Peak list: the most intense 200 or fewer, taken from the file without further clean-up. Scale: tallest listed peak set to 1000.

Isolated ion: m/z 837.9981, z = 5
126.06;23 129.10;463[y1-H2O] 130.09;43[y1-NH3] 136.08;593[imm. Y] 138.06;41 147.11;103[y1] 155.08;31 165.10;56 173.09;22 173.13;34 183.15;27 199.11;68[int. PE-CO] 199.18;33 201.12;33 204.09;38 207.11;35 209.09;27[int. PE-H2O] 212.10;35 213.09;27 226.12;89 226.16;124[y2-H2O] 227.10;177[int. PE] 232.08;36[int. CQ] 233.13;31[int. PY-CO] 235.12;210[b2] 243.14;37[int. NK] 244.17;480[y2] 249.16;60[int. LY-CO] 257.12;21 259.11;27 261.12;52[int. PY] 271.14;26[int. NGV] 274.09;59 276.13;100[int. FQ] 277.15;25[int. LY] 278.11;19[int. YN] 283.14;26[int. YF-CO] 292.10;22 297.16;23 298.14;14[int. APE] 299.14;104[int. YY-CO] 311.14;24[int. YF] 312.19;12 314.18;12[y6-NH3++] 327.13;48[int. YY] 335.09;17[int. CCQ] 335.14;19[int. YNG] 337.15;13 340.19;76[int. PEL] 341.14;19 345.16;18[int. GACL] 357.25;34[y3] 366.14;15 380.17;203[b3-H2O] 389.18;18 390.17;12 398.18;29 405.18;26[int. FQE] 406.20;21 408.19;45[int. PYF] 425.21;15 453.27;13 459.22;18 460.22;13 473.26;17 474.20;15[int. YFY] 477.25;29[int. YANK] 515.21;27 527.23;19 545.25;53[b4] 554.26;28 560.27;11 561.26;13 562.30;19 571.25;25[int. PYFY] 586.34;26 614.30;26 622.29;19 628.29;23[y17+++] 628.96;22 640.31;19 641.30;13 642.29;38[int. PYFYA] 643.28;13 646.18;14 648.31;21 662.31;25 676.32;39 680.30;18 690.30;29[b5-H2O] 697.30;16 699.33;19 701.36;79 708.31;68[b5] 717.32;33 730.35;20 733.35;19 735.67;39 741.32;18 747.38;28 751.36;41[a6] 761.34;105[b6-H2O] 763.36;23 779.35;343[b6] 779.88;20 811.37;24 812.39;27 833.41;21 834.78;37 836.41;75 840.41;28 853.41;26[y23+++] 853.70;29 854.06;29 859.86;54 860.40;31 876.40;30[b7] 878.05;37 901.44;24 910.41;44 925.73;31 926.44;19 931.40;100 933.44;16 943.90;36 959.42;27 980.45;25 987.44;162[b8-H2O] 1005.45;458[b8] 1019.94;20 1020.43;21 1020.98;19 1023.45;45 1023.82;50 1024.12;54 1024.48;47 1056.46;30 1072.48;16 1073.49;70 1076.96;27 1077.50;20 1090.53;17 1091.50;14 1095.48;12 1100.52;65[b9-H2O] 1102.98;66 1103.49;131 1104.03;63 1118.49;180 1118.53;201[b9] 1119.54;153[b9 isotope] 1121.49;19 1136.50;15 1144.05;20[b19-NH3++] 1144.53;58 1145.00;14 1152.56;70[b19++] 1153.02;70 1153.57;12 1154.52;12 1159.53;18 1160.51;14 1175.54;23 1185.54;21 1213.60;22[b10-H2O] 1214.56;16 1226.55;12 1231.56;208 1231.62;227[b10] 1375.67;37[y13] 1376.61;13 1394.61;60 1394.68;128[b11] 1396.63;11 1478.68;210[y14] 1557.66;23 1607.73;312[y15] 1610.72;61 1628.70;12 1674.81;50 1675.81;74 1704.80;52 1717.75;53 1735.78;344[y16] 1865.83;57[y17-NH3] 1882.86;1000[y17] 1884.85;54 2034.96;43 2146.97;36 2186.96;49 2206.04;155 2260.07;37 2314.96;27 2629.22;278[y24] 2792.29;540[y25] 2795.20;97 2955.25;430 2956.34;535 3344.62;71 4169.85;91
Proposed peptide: HPYFYAPELLYYANKYNGVFQECCQAEDKGACLLPK
P(correct): 99%
PTMs: none; Molecular formula: C193H277N45O54S3; Precursor mass error: +1.6 ppm; Matched intensity: 60%; Bonds covered: 19 of 35; Neutral mass: 4184.954 Da; Residues whose order the peaks leave open: H1-P2, Y3-F4, N14-V19, C24-L33

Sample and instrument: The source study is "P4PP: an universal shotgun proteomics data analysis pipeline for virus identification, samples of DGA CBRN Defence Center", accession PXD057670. The sample: strain: Vero; material: cell culture supernatant; extract: SP3 bead-based trypsin digest. Digested with trypsin. Spectra from Q Exactive.